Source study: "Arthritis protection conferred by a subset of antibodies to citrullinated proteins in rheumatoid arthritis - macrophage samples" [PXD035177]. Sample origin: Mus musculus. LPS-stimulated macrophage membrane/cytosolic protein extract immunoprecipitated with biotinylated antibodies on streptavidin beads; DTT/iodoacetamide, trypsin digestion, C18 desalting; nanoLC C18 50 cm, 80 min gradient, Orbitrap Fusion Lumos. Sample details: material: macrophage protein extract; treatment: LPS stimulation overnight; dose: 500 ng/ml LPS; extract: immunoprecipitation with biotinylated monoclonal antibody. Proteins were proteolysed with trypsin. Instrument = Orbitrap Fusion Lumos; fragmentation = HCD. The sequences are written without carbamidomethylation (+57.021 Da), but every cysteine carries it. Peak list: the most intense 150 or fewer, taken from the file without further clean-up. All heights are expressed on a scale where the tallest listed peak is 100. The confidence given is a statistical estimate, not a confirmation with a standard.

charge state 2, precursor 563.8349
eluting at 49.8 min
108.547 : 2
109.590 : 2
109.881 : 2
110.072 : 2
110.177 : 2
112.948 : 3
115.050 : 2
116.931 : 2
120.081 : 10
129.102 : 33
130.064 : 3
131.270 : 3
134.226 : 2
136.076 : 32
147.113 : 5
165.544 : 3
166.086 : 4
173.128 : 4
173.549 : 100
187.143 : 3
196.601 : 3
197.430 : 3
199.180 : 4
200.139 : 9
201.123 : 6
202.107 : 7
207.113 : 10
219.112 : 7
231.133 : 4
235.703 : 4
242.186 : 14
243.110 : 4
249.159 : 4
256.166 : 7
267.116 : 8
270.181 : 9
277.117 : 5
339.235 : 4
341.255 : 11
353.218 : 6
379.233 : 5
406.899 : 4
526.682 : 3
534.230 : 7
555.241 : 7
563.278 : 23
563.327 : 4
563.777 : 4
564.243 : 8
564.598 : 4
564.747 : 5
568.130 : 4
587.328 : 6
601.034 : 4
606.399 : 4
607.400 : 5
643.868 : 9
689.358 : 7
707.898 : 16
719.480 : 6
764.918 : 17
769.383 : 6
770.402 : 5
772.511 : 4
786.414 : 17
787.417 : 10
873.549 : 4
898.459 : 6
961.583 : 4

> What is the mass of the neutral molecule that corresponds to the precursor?
Neutral mass: 1125.655 Da; formula: (m/z − 1.00728) × 2.

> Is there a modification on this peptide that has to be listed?
Negative.

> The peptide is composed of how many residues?
10 residues long.

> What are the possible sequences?
LKVPPAINQF
Chance of being right: 0.99

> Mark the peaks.
786.414 = y7, 242.186 = b2, 341.255 = b3, 120.081 = Imm-F, 787.417 = y7 M+1, 689.358 = y6, 719.480 = b7, 769.383 = y7-17, 277.117 = y2-17, 606.399 = b6, 961.583 = b9, 166.086 = y1

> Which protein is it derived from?
Large ribosomal subunit protein eL8 (Rpl7a, P12970), residues 74 to 83.